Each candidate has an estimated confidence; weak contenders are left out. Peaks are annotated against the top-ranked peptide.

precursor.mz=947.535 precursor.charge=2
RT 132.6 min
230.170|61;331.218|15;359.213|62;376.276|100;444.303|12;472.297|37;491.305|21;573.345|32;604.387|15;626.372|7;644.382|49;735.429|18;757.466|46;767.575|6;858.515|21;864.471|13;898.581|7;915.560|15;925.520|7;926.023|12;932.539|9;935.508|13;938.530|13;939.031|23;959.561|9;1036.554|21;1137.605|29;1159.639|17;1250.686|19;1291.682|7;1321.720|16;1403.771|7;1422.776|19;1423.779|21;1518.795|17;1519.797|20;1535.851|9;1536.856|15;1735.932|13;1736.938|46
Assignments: 376.276 = y1+ +K[TMT6plex], 491.305 = y2+ +D, 604.387 = y3+ +L, 735.429 = y4+ +M, 864.471 = y5+ +E, 935.508 = y6+ +A, 1036.554 = y7+ +T, 1137.605 = y8+ +T, 1250.686 = y9+ +L, 1321.720 = y10+ +A, 1422.776 = y11+ +T, 1535.851 = y12+ +I, 359.213 = b1+ +[TMT6plex]-E, 472.297 = b2+ +I, 573.345 = b3+ +T, 644.382 = b4+ +A, 757.466 = b5+ +L, 858.515 = b6+ +T, 959.561 = b7+ +T, 1159.639 = b9+ +AE, 1403.771 = b11+ +ML, 1518.795 = b12+ +D, 626.372 = b4-H2O+, 331.218 = a1+, 444.303 = a2+, 938.530 = parent-H2O++, 230.170 = whole tag, 939.031 = parent-H2O++ isotope, 1423.779 = y11+ isotope, 1519.797 = b12+ isotope, 1536.856 = y12+ isotope
Hits: {"[TMT6plex]-EITALTTAEMLDK[TMT6plex]": "99%"}
Modifications: a TMT 6/10/11-plex tag on the N-terminus and a TMT 6/10/11-plex tag on K13; Elemental formula: C77[13C]8H146N16[15N]2O27S; Share of listed intensity explained: 86%; Species: Lacticaseibacillus rhamnosus; Order taken from the database: none

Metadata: Sample: Lacticaseibacillus rhamnosus. Enzyme: trypsin. The experiment used HCD for fragmentation.